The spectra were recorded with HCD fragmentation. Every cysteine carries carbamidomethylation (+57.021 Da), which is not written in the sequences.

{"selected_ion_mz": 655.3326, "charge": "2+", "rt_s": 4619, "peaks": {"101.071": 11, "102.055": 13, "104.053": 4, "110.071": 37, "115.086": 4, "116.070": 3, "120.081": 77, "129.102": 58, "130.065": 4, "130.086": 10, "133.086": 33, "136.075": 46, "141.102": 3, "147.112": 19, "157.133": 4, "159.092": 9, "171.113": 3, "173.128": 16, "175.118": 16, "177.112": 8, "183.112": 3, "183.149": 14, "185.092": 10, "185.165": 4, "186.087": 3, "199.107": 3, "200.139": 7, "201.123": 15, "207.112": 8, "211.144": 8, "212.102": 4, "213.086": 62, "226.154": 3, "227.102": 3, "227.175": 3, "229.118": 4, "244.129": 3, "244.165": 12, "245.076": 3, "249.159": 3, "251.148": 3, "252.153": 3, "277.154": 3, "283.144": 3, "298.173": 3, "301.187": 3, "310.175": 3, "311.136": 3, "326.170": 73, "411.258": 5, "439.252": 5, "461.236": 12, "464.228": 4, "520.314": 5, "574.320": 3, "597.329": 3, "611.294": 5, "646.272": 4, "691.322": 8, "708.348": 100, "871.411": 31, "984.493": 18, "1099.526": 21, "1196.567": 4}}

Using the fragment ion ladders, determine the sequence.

At charge 2+, a precursor m/z of 655.3326 gives a neutral mass of 1308.651 Da.

Start at 19.018 (water plus a proton) and follow the y series from the C-terminus:
y1 175.118: +156.100 = R
y? 464.228: +289.110 = residues left unassigned
y? 611.294: +147.066 = F
y? 708.348: +97.054 = P
y? 871.411: +163.063 = Y
y? 984.493: +113.082 = L/I
y? 1099.526: +115.033 = D
y? 1196.567: +97.041 = P
Beyond the last y ion, up to the whole peptide (MH+): 113.09 = L/I

From the N-terminus, the b series, with one proton (1.007) as its origin:
b2 211.144: +210.137 = a mass that would fit L/I + P
b3 326.170: +115.026 = D
b4 439.252: +113.082 = L/I

Result: LPDLYPF[gap 289.110]R, incomplete where a mass is shown. I and L are not distinguished.

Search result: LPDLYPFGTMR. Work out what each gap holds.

289.110 = GTM (calculated 289.110)
Peptide mass: 1308.654 Da (calculated).

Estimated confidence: 99%
Labelled peaks:
- imm. M, 104.053
- imm. F, 120.081
- imm. Y, 136.075
- y(1), 175.118
- a(2), 183.149
- int. PD-CO, 185.092
- int. DL-CO, 201.123
- b(2), 211.144
- int. PD, 213.086
- int. DL, 229.118
- int. LY-CO, 249.159
- int. LY, 277.154
- a(3), 298.173
- b(3), 326.170
- a(4), 411.258
- b(4), 439.252
- y(4), 464.228
- y(5), 611.294
- y(6)-NH3, 691.322
- y(6), 708.348
- y(7), 871.411
- y(8), 984.493
- y(9), 1099.526
- y(10), 1196.567